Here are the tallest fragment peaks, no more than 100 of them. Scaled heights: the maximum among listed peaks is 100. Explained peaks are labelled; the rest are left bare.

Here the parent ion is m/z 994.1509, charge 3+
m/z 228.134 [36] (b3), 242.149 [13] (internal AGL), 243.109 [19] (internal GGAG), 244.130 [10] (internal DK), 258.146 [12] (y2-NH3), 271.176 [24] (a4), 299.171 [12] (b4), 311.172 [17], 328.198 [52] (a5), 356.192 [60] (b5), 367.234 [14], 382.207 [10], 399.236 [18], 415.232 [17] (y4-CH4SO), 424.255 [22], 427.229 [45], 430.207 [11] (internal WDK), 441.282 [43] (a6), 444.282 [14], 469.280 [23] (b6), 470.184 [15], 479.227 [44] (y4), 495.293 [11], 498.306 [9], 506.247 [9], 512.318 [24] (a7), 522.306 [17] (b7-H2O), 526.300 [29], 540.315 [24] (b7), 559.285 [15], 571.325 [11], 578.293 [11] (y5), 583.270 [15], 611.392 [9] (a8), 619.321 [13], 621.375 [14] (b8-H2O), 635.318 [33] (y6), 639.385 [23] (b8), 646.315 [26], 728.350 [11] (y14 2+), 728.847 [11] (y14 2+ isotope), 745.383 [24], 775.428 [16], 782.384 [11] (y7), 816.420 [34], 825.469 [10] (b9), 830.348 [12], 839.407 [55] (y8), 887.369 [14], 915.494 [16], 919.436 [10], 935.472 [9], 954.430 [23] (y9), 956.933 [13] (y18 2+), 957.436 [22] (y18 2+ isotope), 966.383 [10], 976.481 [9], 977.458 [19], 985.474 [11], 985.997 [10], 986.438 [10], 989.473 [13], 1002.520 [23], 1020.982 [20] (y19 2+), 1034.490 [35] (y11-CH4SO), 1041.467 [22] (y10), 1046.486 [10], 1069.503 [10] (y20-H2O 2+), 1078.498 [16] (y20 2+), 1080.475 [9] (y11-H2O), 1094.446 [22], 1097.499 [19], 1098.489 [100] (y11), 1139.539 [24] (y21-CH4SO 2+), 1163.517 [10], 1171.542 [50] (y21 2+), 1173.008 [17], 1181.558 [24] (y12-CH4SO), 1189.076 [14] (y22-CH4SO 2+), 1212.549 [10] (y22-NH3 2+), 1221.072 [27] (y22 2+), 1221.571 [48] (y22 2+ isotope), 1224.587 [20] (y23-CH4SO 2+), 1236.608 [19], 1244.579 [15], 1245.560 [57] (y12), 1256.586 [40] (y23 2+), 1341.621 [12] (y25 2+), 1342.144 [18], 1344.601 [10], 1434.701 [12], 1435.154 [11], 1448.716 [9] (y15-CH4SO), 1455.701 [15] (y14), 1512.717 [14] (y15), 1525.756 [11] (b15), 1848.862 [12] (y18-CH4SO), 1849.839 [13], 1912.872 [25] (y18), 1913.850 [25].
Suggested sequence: IGGAGLAVWDKPEC(+71.04)GPLFGSDGFGVGM(+15.99)QK, 70%

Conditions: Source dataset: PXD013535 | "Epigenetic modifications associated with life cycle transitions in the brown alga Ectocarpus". The analysed material came from Ectocarpus siliculosus. Recorded for this sample: strain: Ec32; material: histones from isolated nuclei; extract: acid-extracted histones, SDS-PAGE gel band, protease digest. Cleavage enzyme: trypsin. MS/MS on Q Exactive HF-X, fragmentation by HCD.